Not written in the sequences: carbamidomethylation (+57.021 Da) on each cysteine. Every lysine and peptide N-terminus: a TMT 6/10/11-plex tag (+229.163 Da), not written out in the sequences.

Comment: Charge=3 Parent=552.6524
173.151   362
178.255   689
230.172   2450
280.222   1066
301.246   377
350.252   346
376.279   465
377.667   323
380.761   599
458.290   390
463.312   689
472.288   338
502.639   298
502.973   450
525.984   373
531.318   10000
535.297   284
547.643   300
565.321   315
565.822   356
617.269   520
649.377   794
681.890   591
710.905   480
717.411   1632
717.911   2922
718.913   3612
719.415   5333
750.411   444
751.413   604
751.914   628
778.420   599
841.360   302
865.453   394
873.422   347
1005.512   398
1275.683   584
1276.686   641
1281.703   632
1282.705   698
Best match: KGM(ox)SEGESK (90%)
Theoretical neutral mass: 1654.9169 Da
Intensity explained: 37%
Cleavages seen: 5 of 8
Protein: Corrinoid protein DSY3155 (DSY3155, Q24SP8)
Location: 85-93
Species: Desulfitobacterium hafniense
Observed mass: 1654.935 Da
Peaks accounted for: 230.172 -> intact tag, 376.279 -> y1, 463.312 -> y2, 531.318 -> precursor-CH4SO^3, 649.377 -> y4, 778.420 -> y5, 865.453 -> y6, 1005.512 -> y8-CH4SO

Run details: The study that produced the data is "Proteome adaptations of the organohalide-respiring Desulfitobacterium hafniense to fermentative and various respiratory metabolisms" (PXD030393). The sample originates from Desulfitobacterium hafniense DCB-2. Sample details: strain: DCB-2; material: cells; extract: OFF-Gel peptide fraction; fraction: 06. Proteolysis was carried out with trypsin. Which instrument and fragmentation? Orbitrap Fusion Lumos and HCD.